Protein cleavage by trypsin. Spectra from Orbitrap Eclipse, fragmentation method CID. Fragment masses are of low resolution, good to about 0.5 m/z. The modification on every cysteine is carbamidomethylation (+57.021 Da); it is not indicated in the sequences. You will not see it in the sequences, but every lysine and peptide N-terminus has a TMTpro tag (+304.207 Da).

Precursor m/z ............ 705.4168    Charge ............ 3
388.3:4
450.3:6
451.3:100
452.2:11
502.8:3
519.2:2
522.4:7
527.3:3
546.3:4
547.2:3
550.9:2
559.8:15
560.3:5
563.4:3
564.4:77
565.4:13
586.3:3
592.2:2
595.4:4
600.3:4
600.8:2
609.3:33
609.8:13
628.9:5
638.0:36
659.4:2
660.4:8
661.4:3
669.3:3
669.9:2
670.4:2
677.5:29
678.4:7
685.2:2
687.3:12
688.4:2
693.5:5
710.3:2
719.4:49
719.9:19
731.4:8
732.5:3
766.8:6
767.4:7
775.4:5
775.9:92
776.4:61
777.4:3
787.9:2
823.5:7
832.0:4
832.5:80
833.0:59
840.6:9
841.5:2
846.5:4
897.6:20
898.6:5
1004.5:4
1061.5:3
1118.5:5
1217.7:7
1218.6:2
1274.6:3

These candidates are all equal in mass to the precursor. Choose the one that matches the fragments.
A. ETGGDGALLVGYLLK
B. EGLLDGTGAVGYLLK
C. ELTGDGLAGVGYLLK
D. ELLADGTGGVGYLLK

ELLADGTGGVGYLLK (D).

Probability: 99%
Fragment assignments:
ion	m/z
y1	451.3
y1 13C	452.2
b7^2	502.8
y7^2	527.3
b9^2	559.8
y2	564.4
y2 13C	565.4
b10-18^2	600.3
b10^2	609.3
b11-18^2	628.9
b11^2	638.0
b3	660.4
b3 13C	661.4
y3	677.5
y3 13C	678.4
b12^2	719.4
b4	731.4
b4 13C	732.5
b13^2	775.9
b14^2	832.5
y4	840.6
y4 13C	841.5
b5	846.5
y5	897.6
y5 13C	898.6
b7	1004.5
b8	1061.5
b9	1118.5
b10	1217.7
b10 13C	1218.6
b11	1274.6